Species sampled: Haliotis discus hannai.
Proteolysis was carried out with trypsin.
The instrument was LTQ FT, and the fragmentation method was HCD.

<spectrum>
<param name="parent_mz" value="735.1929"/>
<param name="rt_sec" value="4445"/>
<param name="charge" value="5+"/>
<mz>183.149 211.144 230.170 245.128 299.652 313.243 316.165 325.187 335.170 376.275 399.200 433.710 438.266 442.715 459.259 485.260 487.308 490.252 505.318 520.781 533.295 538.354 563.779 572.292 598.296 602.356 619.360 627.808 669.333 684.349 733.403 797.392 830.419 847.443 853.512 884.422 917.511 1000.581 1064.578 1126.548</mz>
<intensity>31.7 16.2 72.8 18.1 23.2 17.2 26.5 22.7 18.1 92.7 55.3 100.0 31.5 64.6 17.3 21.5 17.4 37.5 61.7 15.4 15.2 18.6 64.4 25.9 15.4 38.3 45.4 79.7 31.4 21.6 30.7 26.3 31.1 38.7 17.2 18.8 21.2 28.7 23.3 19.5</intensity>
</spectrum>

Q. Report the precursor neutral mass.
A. It is 3670.928 Da, since (m/z − 1.00728) × 5 gives that value.

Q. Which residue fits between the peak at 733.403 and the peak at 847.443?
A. The gap comes to 114.040. The residue that fits is asparagine (N), residue mass 114.043.

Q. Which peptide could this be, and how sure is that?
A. (+229.16)-AHC(+57.02)AQSIEQLPM(+15.99)K(+229.16)PFAFPSPLNNNEK(+229.16)
Estimated confidence: probable, 95%

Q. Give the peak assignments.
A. {"433.71": "b6-H2O^2+", "376.28": "y1", "627.81": "b9^2+", "230.17": "cleaved tag", "442.72": "b6^2+", "563.78": "b8^2+", "505.32": "y2", "399.20": "b5^2+", "619.36": "y3", "847.44": "y5", "602.36": "int(PM(+15.99)K(+229.16))", "490.25": "b7-H2O^2+", "183.15": "int(LP-CO)", "438.27": "b2", "669.33": "b4", "830.42": "y5-NH3", "733.40": "y4", "316.17": "int(PFA)", "797.39": "b5", "299.65": "b3^2+", "325.19": "int(PLN)", "684.35": "b10^2+", "917.51": "int(PM(+15.99)K(+229.16)PFA)", "1126.55": "b8", "884.42": "b6", "245.13": "int(PF)", "335.17": "b4^2+", "487.31": "y2-H2O", "211.14": "int(LP)", "520.78": "y7-NH3^2+", "598.30": "b3"}